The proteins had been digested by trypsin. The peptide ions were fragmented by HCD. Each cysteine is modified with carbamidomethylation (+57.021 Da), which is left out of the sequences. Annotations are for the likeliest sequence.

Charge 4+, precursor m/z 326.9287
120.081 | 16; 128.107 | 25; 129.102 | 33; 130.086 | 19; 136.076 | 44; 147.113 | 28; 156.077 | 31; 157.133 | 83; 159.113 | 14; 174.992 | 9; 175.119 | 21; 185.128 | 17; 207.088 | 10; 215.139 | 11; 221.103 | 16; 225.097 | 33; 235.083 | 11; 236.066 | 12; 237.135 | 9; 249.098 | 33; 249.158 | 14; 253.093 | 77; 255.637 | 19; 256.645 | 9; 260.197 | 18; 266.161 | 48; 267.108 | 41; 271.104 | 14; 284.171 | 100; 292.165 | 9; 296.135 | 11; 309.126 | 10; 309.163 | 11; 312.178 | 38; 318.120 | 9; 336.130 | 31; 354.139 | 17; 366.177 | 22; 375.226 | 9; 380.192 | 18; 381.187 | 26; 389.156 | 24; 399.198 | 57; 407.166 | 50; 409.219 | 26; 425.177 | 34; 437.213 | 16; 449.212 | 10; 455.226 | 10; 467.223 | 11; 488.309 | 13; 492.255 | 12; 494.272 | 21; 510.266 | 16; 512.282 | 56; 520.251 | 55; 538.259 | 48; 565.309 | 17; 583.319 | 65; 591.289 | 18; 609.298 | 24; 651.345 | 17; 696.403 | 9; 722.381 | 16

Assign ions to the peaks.
147.113 [y1]; 284.171 [y2]; 399.198 [y3]; 512.282 [y4]; 256.645 [y4²⁺]; 583.319 [y5]; 292.165 [y5²⁺]; 696.403 [y6]; 185.128 [b2]; 538.259 [b5]; 609.298 [b6]; 722.381 [b7]; 129.102 [y1-H2O]; 130.086 [y1-NH3]; 266.161 [y2-H2O]; 381.187 [y3-H2O]; 494.272 [y4-H2O]; 520.251 [b5-H2O]; 591.289 [b6-H2O]; 157.133 [a2]; 510.266 [a5]; 296.135 [int(HSA)]; 336.130 [int(EHS-H2O)]; 354.139 [int(EHS)]; 366.177 [int(IN(deam)H)]; 380.192 [int(LEH)]; 409.219 [int(HSAL)]; 425.177 [int(EHSA)]; 437.213 [int(AIN(deam)H)]; 467.223 [int(LEHS)]

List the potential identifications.
ALEHSALAIN(deam)HK
Estimated confidence: very high, 99%

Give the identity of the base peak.
The peak at m/z 284.171 is assigned to y2, which represents the last 2 residues (HK), charge 1+.

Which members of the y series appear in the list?
y1, y2, y3, y4, y5 and y6.

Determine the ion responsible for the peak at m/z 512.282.
m/z 512.282, ion y4, the last 4 residues (INHK), charge 1+.

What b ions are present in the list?
b2, b5, b6 and b7.